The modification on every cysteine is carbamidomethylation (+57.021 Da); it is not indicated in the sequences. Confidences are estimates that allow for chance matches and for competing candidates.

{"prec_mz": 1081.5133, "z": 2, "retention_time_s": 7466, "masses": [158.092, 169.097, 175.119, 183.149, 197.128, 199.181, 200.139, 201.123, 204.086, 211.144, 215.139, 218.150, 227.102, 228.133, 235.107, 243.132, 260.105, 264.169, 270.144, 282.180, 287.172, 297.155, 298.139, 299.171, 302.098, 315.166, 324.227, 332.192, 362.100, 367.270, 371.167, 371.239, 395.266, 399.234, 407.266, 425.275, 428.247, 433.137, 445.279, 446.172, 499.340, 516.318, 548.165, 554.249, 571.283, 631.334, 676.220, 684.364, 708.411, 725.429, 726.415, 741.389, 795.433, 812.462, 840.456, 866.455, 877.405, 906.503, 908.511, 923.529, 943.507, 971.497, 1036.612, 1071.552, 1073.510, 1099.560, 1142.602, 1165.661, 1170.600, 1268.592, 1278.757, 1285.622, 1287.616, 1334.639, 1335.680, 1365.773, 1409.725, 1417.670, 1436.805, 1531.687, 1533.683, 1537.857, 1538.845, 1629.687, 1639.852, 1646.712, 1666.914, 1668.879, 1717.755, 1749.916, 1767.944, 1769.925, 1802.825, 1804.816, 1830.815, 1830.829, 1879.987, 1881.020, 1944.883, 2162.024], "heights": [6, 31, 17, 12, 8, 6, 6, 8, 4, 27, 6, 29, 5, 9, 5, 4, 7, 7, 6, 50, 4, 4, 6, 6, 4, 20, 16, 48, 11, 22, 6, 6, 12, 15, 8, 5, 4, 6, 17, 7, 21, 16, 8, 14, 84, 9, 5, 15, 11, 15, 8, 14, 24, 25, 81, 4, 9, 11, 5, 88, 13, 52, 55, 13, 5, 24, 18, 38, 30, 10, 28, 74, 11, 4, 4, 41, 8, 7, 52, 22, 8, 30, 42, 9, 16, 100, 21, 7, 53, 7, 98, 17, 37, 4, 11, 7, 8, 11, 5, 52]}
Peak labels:
218.150  y2
332.192  y3
445.279  y4
516.318  y5
631.334  y6
877.405  y8
399.234  b3
571.283  b5
684.364  b6
741.389  b7
840.456  b8
971.497  b9
1099.560  b10
1170.600  b11
1285.622  b12
1531.687  b14
1646.712  b15
1717.755  b16
1830.829  b17
1944.883  b18
200.139  y2-H2O
201.123  y2-NH3
315.166  y3-NH3
428.247  y4-NH3
554.249  b5-NH3
1268.592  b12-NH3
1629.687  b15-NH3
371.239  a3
812.462  a8
943.507  a9
1142.602  a11
2162.024  p
299.171  internal AIN
302.098  internal EGD
362.100  internal DMD
433.137  internal ADMD
446.172  internal MQAD
Proposed sequence: RLEGDIGVMQADMDDAINAK (very strong)
Elemental formula: C88H148N26O33S2; Precursor error: -1.1 ppm; Matched intensity: 46%; Bond coverage: 14 of 19
Another precursor seems to contribute: APLITETASLELPTPEPVRK, 2+, precursor 1081.61. Ions: b2 169.097, b3 282.180, b4 395.266, y6 725.429, y8 923.529, y9 1036.612, y10 1165.661, y12 1365.773, y13 1436.805, y14 1537.857, y16 1767.944, y17 1881.020

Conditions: Derived from Schistosoma mansoni. Experimental condition: material: male posterior third (back end); time: adult, 45 days after mouse infection; sex: male. Proteins were proteolysed with trypsin.